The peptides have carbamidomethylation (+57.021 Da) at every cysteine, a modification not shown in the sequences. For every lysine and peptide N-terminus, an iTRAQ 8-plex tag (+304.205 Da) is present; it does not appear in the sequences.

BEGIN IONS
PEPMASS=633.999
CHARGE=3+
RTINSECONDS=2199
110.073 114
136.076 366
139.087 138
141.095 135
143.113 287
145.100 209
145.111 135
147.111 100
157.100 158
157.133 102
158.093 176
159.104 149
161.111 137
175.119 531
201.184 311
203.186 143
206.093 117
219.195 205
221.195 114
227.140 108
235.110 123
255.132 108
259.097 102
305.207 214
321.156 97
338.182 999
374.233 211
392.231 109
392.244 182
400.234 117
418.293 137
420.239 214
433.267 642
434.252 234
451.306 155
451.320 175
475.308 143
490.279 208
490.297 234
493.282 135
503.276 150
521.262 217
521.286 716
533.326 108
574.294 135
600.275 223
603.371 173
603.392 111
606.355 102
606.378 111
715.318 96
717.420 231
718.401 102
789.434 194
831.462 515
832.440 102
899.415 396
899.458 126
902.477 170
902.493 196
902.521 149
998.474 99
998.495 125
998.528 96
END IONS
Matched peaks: 175.119 y1, 338.182 y2, 600.275 y4, 715.318 y5, 899.415 y7, 998.495 y8, 433.267 b1, 490.297 b2, 603.371 b3, 717.420 b4, 831.462 b5, 902.493 b6, 158.093 y1-NH3, 321.156 y2-NH3, 136.076 Imm-Y
Candidate: QGLNNAVALDFDYR
Confidence in the match: 99%
Other possibilities: -
Mods: only the fixed ones
Calculated mass: 1898.9793 Da
Matched intensity: 39%
Cleavages seen: 11 of 13
From protein: EGF-like domain-containing protein (LRP1, A0ABI7YCZ1)
Location: 3054-3067
Organism: Felis catus
Residues whose order the peaks leave open: A8-L9, F11-D12

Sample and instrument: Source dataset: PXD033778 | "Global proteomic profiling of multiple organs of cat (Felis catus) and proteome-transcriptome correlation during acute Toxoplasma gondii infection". Material from Felis catus was analysed. Experimental condition: time: 7 days post-infection. Peptides were generated by digestion with trypsin. Acquired on TripleTOF 5600.